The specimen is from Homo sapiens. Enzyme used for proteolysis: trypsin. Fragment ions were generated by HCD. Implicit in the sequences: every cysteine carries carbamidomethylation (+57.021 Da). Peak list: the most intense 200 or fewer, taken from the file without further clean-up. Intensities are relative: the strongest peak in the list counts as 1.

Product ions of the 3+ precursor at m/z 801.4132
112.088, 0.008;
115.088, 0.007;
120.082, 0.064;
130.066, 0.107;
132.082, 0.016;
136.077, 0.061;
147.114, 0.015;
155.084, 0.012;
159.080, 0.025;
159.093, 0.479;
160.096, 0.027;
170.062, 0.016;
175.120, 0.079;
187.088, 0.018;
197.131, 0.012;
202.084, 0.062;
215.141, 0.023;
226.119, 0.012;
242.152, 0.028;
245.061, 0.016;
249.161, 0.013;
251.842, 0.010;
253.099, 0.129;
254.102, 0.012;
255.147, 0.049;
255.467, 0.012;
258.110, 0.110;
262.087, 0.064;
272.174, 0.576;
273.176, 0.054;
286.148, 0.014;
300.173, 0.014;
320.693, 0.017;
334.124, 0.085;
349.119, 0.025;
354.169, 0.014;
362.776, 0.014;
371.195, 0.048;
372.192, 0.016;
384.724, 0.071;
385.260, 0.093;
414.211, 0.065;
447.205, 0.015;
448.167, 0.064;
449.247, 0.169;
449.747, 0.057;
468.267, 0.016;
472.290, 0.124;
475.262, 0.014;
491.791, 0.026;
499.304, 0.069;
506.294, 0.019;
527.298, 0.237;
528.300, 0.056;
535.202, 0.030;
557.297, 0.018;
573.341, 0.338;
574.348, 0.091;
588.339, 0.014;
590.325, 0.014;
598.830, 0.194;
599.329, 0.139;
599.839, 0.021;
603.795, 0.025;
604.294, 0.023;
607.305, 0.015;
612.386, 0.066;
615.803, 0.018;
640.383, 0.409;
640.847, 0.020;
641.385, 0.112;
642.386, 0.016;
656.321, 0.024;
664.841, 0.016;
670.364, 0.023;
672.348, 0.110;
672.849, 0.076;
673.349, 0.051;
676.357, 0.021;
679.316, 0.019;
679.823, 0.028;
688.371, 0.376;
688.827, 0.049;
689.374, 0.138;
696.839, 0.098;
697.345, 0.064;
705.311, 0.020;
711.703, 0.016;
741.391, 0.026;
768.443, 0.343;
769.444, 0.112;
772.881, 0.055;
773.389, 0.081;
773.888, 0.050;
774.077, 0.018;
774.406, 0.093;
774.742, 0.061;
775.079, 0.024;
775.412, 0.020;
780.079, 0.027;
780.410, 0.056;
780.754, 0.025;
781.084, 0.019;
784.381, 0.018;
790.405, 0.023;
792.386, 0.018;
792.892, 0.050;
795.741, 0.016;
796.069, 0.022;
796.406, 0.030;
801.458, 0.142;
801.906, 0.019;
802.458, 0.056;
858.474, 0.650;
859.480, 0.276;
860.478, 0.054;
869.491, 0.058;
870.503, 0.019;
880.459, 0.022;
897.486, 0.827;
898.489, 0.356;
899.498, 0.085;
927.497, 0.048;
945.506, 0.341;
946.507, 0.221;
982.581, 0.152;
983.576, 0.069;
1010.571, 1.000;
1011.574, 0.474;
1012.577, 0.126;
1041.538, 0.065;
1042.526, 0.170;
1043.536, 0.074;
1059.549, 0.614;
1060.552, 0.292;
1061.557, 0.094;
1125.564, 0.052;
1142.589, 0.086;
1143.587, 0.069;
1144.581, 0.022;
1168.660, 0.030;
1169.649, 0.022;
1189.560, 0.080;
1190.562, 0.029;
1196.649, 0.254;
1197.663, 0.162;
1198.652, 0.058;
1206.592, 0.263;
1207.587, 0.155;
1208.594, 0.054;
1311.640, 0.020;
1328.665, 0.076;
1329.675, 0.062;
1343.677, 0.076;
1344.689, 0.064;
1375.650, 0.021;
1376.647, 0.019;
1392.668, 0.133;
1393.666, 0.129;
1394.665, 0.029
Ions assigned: [(175.12, "y1+"), (272.17, "y2+"), (385.26, "y3+"), (472.29, "y4+"), (573.34, "y5+"), (688.37, "y6+"), (858.47, "y8+"), (945.51, "y9+"), (1059.55, "y10+"), (1206.59, "y11+"), (603.80, "y11++"), (1392.67, "y12+"), (696.84, "y12++"), (414.21, "b3+"), (527.30, "b4+"), (640.38, "b5+"), (320.69, "b5++"), (768.44, "b6+"), (384.72, "b6++"), (897.49, "b7+"), (449.25, "b7++"), (1010.57, "b8+"), (1196.65, "b9+"), (598.83, "b9++"), (1343.68, "b10+"), (672.35, "b10++"), (772.88, "b12++"), (255.15, "y2-NH3+"), (670.36, "y6-H2O+"), (927.50, "y9-H2O+"), (1041.54, "y10-H2O+"), (1042.53, "y10-NH3+"), (1142.59, "y11-CH4SO+"), (1189.56, "y11-NH3+"), (1328.67, "y12-CH4SO+"), (1375.65, "y12-NH3+"), (664.84, "y12-CH4SO++"), (880.46, "b7-NH3+"), (792.39, "b13-H2O++"), (499.30, "a4+"), (612.39, "a5+"), (869.49, "a7+"), (982.58, "a8+"), (1168.66, "a9+"), (780.08, "p-CH4SO+++"), (795.74, "p-NH3+++"), (202.08, "NS internal"), (242.15, "QI internal"), (258.11, "EQ internal"), (262.09, "M(+15.99)N internal"), (300.17, "IW internal"), (334.12, "WM(+15.99) internal"), (349.12, "M(+15.99)NS internal"), (371.20, "EQI internal"), (372.19, "NSGL internal"), (448.17, "WM(+15.99)N internal"), (535.20, "WM(+15.99)NS internal"), (112.09, "imm. R-NH3"), (159.09, "imm. W"), (160.10, "imm. W iso1"), (273.18, "y2+ iso1"), (449.75, "b7++ iso1"), (528.30, "b4+ iso1"), (574.35, "y5+ iso1"), (599.33, "b9++ iso1"), (604.29, "y11++ iso1"), (641.39, "b5+ iso1"), (642.39, "b5+ iso2"), (672.85, "b10++ iso1"), (673.35, "b10++ iso2"), (689.37, "y6+ iso1"), (697.35, "y12++ iso1"), (769.44, "b6+ iso1"), (773.39, "b12++ iso1"), (773.89, "b12++ iso2"), (780.41, "p-CH4SO+++ iso1"), (796.07, "p-NH3+++ iso1"), (796.41, "p-NH3+++ iso2"), (859.48, "y8+ iso1"), (860.48, "y8+ iso2"), (898.49, "b7+ iso1"), (899.50, "b7+ iso2"), (946.51, "y9+ iso1"), (983.58, "a8+ iso1"), (1011.57, "b8+ iso1"), (1012.58, "b8+ iso2"), (1043.54, "y10-NH3+ iso1"), (1060.55, "y10+ iso1"), (1061.56, "y10+ iso2"), (1143.59, "y11-CH4SO+ iso1"), (1144.58, "y11-CH4SO+ iso2"), (1190.56, "y11-NH3+ iso1"), (1197.66, "b9+ iso1"), (1207.59, "y11+ iso1"), (1208.59, "y11+ iso2"), (1329.68, "y12-CH4SO+ iso1"), (1344.69, "b10+ iso1"), (1376.65, "y12-NH3+ iso1"), (1393.67, "y12+ iso1"), (1394.67, "y12+ iso2")]
Rank 1: REQIIQEIWM(+15.99)NSGLDTSLPR
Estimated confidence: confident
PTMs: oxidation on M10
Error: +4.9 ppm
Explained intensity: 89%
From protein: Protein eva-1 homolog C (EVA1C, P58658)
Species: Homo sapiens
Precursor neutral mass: 2401.218 Da